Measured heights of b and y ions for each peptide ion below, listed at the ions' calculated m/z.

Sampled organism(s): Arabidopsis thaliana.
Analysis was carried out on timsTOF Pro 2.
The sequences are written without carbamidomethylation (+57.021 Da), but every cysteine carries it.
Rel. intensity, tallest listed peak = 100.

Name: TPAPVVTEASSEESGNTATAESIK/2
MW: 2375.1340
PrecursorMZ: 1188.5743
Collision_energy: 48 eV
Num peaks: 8
466.266 59 b5
648.356 50 y6
719.393 40 y7
866.462 61 b9
1078.537 100 y11
1169.568 49 b12
1207.580 27 y12
1581.724 76 y16

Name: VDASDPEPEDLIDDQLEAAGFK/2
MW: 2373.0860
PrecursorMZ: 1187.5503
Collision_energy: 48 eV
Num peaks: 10
373.172 77 b4
422.240 68 y4
488.199 100 b5
493.277 84 y5
714.294 95 b7
940.389 55 b9
978.489 18 y9
1055.416 30 b10
1281.584 30 b12
1660.807 47 y15

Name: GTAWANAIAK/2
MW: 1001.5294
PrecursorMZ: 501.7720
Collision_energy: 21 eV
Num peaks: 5
416.193 54 b4
516.314 65 y5
587.351 63 y6
773.430 90 y7
844.468 100 y8

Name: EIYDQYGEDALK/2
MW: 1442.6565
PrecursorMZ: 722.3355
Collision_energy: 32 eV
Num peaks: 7
406.197 100 b3
632.325 45 y6
649.283 39 b5
795.388 43 y7
923.447 50 y8
1038.474 64 y9
1201.537 80 y10

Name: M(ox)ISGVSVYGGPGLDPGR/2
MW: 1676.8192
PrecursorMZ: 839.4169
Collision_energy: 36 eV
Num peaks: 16
261.127 88 b2
329.193 9 y3
348.159 58 b3
405.180 77 b4
504.249 41 b5
711.378 100 y7
768.400 77 y8
825.421 42 y9
853.412 82 b8
988.485 53 y10
1087.553 91 y11
1174.585 33 y12
1273.654 35 y13
1330.675 38 y14
1349.641 78 b14
1417.707 95 y15